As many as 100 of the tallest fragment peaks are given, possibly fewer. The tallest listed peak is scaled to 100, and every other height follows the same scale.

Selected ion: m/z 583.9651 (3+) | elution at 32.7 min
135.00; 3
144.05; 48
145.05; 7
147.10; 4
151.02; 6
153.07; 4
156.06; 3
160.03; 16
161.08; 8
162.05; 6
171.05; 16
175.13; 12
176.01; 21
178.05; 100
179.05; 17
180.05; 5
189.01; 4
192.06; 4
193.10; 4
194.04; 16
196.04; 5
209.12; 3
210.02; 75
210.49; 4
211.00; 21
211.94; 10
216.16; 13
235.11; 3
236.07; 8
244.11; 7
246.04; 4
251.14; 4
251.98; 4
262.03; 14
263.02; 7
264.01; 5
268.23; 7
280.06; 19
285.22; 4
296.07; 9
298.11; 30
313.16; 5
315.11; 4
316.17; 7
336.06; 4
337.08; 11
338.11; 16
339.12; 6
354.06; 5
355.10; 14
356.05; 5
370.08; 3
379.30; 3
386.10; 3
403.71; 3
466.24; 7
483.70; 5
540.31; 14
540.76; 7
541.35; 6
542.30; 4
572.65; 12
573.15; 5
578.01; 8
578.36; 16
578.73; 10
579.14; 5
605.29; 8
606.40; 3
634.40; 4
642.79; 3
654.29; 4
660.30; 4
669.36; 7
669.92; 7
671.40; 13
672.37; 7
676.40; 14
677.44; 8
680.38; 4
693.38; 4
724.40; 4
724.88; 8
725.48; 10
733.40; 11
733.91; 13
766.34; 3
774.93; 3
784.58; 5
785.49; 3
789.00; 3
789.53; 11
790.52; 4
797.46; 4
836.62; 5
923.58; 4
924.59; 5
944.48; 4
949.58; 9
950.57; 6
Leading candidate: QRQEELC[Carbamidomethyl]LARQYR
Posterior probability: 99%
Modifications: carbamidomethylation on C7
Monoisotopic mass: 1748.8740 Da
Error: -0.3 ppm
Intensity explained: 14%
Bond coverage: 7 of 12
Explained peaks:
ion	m/z
y1	175.13
y2	338.11
y3	466.24
y5	693.38
y8²⁺	540.31
y11²⁺	733.40
b2	285.22
b5	671.40
b7	944.48
y5-NH3	676.40
prec-H2O³⁺	578.36
b5 M+1	672.37
y5-NH3 M+1	677.44

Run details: The sample was digested using trypsin. These are HCD spectra. Expect fragment mass errors of up to 0.5 m/z.